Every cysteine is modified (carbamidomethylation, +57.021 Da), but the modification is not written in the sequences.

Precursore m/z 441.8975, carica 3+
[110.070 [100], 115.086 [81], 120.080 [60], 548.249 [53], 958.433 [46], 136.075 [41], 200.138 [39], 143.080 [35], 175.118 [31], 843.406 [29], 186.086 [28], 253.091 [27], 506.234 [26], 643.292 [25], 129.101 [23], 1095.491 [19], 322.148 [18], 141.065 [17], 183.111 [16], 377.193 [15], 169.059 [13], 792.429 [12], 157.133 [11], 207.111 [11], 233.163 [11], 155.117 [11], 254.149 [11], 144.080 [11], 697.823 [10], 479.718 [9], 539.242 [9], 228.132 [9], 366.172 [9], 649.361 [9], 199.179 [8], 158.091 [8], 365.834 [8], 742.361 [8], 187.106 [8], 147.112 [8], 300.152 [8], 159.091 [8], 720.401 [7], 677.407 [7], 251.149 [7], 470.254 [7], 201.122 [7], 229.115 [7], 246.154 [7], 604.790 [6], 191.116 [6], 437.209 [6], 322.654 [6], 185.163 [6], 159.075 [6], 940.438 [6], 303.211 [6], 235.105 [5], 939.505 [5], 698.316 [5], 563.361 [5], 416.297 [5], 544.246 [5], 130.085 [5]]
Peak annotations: 175.118 -> y_1+ +R; 303.211 -> y_2+ +K; 416.297 -> y_3+ +I; 563.361 -> y_4+ +F; 677.407 -> y_5+ +N; 792.429 -> y_6+ +D; 939.505 -> y_7+ +F; 470.254 -> y_7++; 186.086 -> b_2+ +AN; 200.138 -> y_3-NH3++; 169.059 -> b_2-NH3+; 158.091 -> a_2+; 120.080 -> imm F
Peptide call: ANQAFDNFIKR
Certainty: 99%
Also possible: none close
Mods: none | Molecular formula: C59H90N18O17 | Theoretical neutral mass: 1322.6731 Da | Precursor error: -1.9 ppm | Share of listed intensity explained: 21% | Bond coverage: 8 of 10 | Measured neutral mass: 1322.671 Da | Stretches of unproven order: A1-N2, Q3-A4
Apparently also in the isolation window: AANLDAIHDTVHEMAR, 4+, precursor 441.72. Ions: 143.080 -> b_2+; 246.154 -> y_2+; 377.193 -> y_3+; 506.234 -> y_4+; 643.292 -> y_5+; 742.361 -> y_6+; 843.406 -> y_7+; 958.433 -> y_8+; 1095.491 -> y_9+

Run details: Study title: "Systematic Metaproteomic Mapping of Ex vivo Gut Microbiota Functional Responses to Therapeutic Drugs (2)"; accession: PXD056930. Experimental condition: organism: human gut metagenome; material: feces (ex vivo cultured gut microbiota). Cleaved with trypsin. Acquisition: HCD on Orbitrap Exploris 480.